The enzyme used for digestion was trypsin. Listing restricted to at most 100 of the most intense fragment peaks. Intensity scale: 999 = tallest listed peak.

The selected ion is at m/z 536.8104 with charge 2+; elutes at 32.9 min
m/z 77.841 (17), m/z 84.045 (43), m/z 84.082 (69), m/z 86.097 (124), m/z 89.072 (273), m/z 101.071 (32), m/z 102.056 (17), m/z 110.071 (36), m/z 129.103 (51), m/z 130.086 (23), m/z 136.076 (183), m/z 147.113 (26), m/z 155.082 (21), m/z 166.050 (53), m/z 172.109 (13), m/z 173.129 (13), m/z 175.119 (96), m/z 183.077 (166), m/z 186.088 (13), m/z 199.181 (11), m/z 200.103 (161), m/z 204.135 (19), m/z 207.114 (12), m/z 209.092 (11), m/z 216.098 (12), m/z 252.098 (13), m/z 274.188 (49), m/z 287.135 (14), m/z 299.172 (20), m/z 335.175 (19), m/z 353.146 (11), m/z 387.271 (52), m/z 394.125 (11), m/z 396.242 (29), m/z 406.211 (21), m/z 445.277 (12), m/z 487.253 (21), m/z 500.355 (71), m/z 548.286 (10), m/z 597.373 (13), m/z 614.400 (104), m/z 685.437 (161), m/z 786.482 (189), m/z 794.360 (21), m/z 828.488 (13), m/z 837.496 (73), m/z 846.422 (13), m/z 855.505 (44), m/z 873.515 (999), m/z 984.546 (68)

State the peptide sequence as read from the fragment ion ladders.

Precursor record: m/z 536.8104 | charge 2+ | neutral mass 1071.606 Da.

With water plus a proton (19.018) as the starting point, the y ladder from the C-terminus reads:
y1 175.119: +156.101 = R
y2 274.188: +99.069 = V
y3 387.271: +113.083 = L/I
y4 500.355: +113.084 = L/I
y5 614.400: +114.045 = N
y6 685.437: +71.037 = A
y7 786.482: +101.045 = T
y8 873.515: +87.033 = S
Mass difference, last y ion to MH+: 199.10 = a gap (could be A + Q, in either order)

From a start of one proton (1.007), the b ions read from the N-terminal end:
b2 200.103: +199.096 = a gap (could be A + Q, in either order)
b3 287.135: +87.032 = S

Sequence with mass gaps: [199.096]STANLLVR. I and L are not distinguished.

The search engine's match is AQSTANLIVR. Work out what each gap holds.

AQ accounts for the 199.096 gap (calc. 199.096).
The whole peptide comes to 1071.604 Da, against 1071.606 measured.

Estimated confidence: 99%
Labelled peaks: 84.045 = Q-NH3 immonium, 86.097 = L/I immonium, 101.071 = Q immonium, 172.109 = a2, 175.119 = y1, 183.077 = b2-NH3, 186.088 = int AN, 200.103 = b2, 216.098 = int QS, 274.188 = y2, 287.135 = b3, 299.172 = int ANL, 387.271 = y3, 500.355 = y4, 597.373 = y5-NH3, 614.400 = y5, 685.437 = y6, 786.482 = y7, 855.505 = y8-H2O, 873.515 = y8, 984.546 = y9-NH3